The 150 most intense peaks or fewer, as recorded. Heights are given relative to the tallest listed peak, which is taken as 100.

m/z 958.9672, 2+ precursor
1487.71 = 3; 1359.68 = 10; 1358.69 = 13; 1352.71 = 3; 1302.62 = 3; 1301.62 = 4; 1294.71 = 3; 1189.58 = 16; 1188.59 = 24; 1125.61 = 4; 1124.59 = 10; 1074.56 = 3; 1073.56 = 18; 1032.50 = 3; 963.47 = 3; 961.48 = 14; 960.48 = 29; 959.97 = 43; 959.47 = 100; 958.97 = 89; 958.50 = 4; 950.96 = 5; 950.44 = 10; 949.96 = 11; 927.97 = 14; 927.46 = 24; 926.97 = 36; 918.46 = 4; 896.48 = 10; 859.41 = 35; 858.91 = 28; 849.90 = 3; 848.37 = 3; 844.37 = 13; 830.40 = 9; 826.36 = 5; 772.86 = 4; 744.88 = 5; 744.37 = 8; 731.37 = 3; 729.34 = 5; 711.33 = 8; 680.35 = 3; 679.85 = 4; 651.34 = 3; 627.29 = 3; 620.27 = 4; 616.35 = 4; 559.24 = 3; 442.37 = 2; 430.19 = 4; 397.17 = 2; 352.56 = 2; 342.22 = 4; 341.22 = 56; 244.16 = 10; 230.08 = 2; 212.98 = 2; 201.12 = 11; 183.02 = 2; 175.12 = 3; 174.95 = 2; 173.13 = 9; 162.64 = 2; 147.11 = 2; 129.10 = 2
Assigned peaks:
147.11,y1 +K
244.16,y2 +P
341.22,y3 +P
616.35,y5 +M[+15.9949]K
731.37,y6 +D
1073.56,y9 +ITQ
1188.59,y10 +D
651.34,y11 2+ +L
1358.69,y12 +G
679.85,y12 2+
744.37,y13 2+ +E
830.40,y15 2+ +GD
858.91,y16 2+ +G
201.12,b2 +SL
430.19,b5 +GGD
559.24,b6 +E
729.34,b8 +GL
844.37,b9 +D
129.10,y1-H2O
896.48,y8-CH4SO
1124.59,y10-CH4SO
849.90,y16-H2O 2+
711.33,b8-H2O
826.36,b9-H2O
173.13,a2
926.97,parent-CH4SO 2+
949.96,parent-H2O 2+
950.44,parent-NH3 2+
958.97,parent 2+
230.08,int. GGD
342.22,y3 isotope
680.35,y12 2+ isotope
744.88,y13 2+ isotope
859.41,y16 2+ isotope
927.46,parent-CH4SO 2+ isotope
927.97,parent-CH4SO 2+ 2nd isotope
959.47,parent 2+ isotope
959.97,parent 2+ 2nd isotope
960.48,parent 2+ 3rd isotope
1359.68,y12 isotope
Top candidate: SLGGDEGLDITQDM[+15.9949]KPPK
Match confidence: 0.99
Other possibilities: none close
Mods: oxidation on M14
Chemical formula: C80H133N21O31S
Theoretical neutral mass: 1915.9197 Da
Error: +0.1 ppm
Precursor neutral mass: 1915.920 Da

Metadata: The sample material stems from Homo sapiens. Sample details: run type: fraction series; strain: HEK293; material: cells; fraction: 06. Digestion was done with trypsin. Spectra were acquired by HCD fragmentation.